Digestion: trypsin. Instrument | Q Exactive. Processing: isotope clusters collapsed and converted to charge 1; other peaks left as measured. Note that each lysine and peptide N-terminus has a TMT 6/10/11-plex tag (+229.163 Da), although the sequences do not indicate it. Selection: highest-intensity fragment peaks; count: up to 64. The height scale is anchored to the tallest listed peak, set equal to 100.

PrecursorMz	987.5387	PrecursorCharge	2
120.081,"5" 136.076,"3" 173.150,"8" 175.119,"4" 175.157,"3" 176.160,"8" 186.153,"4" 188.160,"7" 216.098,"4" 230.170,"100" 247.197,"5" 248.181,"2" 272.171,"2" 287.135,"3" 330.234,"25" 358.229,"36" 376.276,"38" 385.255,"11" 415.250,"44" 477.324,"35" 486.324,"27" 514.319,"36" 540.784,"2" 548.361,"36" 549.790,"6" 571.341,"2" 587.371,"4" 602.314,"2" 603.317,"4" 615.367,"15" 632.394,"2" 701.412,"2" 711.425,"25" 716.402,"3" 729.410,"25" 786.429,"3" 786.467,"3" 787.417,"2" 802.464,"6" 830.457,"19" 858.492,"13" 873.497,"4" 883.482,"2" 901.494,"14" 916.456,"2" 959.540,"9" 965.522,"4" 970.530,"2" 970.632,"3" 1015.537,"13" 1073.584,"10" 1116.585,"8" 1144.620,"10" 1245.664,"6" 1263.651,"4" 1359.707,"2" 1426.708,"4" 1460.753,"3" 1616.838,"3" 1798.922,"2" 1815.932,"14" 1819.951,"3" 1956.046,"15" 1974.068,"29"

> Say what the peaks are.
376.276 -> y1, 477.324 -> y2, 548.361 -> y3, 711.425 -> y4, 858.492 -> y5, 959.540 -> y6, 1073.584 -> y7, 1144.620 -> y8, 1616.838 -> y13, 358.229 -> b1, 830.457 -> b6, 901.494 -> b7, 1015.537 -> b8, 1116.585 -> b9, 1263.651 -> b10, 1426.708 -> b11, 883.482 -> b7-H2O, 330.234 -> a1, 802.464 -> a6, 873.497 -> a7, 1974.068 -> parent, 216.098 -> internal TN, 287.135 -> internal ANT, 120.081 -> Imm-F, 136.076 -> Imm-Y, 230.170 -> cleaved tag

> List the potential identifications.
QAVTNSANTFYATK
ID confidence: very high
Lower-ranked matches: none

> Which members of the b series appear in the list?
b1, b6, b7, b8, b9, b10 and b11.